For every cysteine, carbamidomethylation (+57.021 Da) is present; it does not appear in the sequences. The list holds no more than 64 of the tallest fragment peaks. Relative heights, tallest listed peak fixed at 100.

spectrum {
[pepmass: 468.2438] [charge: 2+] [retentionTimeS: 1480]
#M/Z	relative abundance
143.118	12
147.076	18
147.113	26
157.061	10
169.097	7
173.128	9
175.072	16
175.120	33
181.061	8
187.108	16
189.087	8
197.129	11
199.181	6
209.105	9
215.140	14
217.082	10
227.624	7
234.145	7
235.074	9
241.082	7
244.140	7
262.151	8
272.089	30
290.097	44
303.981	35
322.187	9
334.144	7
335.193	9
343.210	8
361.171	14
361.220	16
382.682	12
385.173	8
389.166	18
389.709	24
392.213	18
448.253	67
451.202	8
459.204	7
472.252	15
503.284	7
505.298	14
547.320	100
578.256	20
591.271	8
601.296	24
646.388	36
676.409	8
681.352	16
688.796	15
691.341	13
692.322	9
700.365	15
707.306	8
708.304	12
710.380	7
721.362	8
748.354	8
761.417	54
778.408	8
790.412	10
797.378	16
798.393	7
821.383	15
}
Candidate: SSDVVSSVR
Posterior probability: 99%
Mods: none; Error: +1.1 ppm; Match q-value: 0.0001; Taxon: Bos taurus; Neutral mass: 934.473 Da; Residues the ladder does not order: S7-V8
Peak labels:
147.08: a2
157.06: b2-H2O
169.10: internal VS-H2O
175.07: b2
175.12: y1
187.11: internal VS
272.09: b3-H2O
290.10: b3
343.21: y3-H2O
361.17: a4
361.22: y3
389.17: b4
448.25: y4
547.32: y5
646.39: y6
761.42: y7

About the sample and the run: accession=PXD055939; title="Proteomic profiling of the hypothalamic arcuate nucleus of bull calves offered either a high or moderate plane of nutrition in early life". Material from Bos taurus was analysed. Sample details: material: hypothalamic arcuate nucleus. Protein cleavage by trypsin. MS instrument: Q Exactive HF | fragmentation: HCD.